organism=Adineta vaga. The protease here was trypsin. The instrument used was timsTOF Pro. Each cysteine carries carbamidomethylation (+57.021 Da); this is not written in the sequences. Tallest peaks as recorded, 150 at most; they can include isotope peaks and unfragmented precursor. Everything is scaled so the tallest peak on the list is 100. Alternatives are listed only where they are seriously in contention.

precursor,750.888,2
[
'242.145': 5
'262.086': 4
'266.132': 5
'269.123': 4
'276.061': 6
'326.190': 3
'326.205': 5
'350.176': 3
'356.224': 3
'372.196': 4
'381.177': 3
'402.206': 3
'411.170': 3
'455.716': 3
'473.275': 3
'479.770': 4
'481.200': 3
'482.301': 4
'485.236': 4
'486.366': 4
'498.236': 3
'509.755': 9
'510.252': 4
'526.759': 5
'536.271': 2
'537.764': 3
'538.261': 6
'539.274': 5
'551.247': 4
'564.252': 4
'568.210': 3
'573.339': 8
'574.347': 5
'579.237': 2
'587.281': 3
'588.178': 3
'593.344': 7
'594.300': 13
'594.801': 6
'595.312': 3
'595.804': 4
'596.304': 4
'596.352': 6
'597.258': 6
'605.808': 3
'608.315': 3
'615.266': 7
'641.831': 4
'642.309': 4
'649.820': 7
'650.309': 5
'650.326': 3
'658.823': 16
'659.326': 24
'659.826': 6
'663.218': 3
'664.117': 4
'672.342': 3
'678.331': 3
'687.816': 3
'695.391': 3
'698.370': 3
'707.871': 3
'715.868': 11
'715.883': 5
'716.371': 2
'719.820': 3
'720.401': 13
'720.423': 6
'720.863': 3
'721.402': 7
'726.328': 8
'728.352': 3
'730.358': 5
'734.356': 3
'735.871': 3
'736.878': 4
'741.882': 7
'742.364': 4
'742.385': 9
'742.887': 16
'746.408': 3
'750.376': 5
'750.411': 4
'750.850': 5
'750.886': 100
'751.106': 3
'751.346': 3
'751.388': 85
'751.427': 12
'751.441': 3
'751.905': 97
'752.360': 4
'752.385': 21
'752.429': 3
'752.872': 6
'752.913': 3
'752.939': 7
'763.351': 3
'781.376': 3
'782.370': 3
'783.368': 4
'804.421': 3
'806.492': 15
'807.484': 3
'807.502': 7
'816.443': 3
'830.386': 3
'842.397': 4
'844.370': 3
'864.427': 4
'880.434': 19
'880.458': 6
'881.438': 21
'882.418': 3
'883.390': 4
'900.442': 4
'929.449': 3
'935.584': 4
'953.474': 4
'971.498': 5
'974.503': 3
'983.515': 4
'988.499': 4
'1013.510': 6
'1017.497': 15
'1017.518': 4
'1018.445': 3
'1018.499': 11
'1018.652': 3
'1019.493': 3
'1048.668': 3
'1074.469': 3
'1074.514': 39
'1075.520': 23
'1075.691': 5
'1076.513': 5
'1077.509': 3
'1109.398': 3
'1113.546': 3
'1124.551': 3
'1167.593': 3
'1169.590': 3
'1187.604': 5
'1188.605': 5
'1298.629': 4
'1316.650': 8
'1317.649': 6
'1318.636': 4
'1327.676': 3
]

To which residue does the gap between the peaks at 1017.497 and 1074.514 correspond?
Between the peaks lies a gap of 57.017, matching glycine (G), for which the residue mass is 57.021.

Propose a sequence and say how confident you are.
AIELGHCFLLGDR
Match confidence: almost certain

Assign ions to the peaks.
455.716  b8-H2O++
537.764  y9++
573.339  y5
574.347  y5 isotope
594.300  y10++
594.801  y10++ isotope
649.820  y11-H2O++
650.309  y11-NH3++
650.326  y11-H2O++ isotope
658.823  y11++
659.326  y11++ isotope
659.826  y11++ 2nd isotope
720.401  y6
721.402  y6 isotope
741.882  parent-H2O++
742.364  parent-NH3++
742.385  parent-H2O++ isotope
742.887  parent-H2O++ 2nd isotope
750.886  parent++
751.388  parent++ isotope
763.351  b7-H2O
781.376  b7
880.434  y7
881.438  y7 isotope
1017.497  y8
1018.499  y8 isotope
1019.493  y8 2nd isotope
1074.514  y9
1075.520  y9 isotope
1169.590  y10-H2O
1187.604  y10
1188.605  y10 isotope
1298.629  y11-H2O
1316.650  y11
1317.649  y11 isotope